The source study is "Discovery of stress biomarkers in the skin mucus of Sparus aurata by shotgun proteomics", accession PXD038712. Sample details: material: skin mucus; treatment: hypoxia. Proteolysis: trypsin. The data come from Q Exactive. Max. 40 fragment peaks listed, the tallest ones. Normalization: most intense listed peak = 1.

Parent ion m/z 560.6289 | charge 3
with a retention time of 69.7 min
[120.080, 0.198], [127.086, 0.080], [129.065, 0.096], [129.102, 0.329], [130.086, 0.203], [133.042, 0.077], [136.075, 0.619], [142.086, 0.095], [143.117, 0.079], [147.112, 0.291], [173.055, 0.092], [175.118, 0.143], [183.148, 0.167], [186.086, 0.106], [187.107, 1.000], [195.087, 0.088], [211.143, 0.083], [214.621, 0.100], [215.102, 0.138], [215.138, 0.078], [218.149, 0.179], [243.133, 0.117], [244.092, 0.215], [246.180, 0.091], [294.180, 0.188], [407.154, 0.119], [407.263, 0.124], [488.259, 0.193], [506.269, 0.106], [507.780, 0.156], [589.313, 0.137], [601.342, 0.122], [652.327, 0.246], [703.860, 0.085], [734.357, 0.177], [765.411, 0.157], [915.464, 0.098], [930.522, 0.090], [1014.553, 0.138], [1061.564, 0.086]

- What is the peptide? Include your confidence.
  {"GHPPVIEGQLYNEVK": 0.99}

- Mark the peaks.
  129.102: y1-H2O | 130.086: y1-NH3 | 136.075: immonium Y | 147.112: y1 | 195.087: b2 | 246.180: y2 | 294.180: internal PPV | 407.154: internal YNE | 407.263: internal PPVI | 488.259: b5 | 506.269: b10-NH3++ | 601.342: b6 | 652.327: y5 | 765.411: y6 | 915.464: b9

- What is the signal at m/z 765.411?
  m/z 765.411 = y6; the last 6 residues (LYNEVK), charge 1+.

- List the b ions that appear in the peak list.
  b2, b5, b6 and b9.